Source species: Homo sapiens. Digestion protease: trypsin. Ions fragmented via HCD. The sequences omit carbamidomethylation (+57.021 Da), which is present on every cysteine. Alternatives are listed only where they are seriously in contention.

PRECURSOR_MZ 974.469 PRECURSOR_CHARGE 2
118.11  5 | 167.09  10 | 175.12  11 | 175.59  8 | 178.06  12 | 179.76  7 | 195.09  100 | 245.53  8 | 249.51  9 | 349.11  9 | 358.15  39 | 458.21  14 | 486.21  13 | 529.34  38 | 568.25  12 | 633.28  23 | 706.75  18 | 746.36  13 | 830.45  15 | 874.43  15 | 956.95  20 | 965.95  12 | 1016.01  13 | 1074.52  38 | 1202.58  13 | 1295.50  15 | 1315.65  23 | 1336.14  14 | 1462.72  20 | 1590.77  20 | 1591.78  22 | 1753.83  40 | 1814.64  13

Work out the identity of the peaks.
175.12 = y1+ +R | 529.34 = y4+ +LLQ | 830.45 = y6+ +WD | 1074.52 = y8+ +DE | 1202.58 = y9+ +Q | 1315.65 = y10+ +L | 1462.72 = y11+ +F | 1590.77 = y13+ +GA | 1753.83 = y14+ +Y | 195.09 = b2+ +GH | 358.15 = b3+ +Y | 486.21 = b5+ +GA | 633.28 = b6+ +F | 746.36 = b7+ +L | 874.43 = b8+ +Q | 167.09 = a2+ | 458.21 = a5+ | 965.95 = p-NH3++ | 1591.78 = y13+ iso1

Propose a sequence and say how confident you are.
GHYGAFLQDEWDLLQR
Estimated probability: 0.99
Could also be: none close

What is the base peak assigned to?
mz=195.09; ion=b2+; description=the first 2 residues (GH), charge 1+

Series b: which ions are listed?
b2, b3, b5, b6, b7 and b8.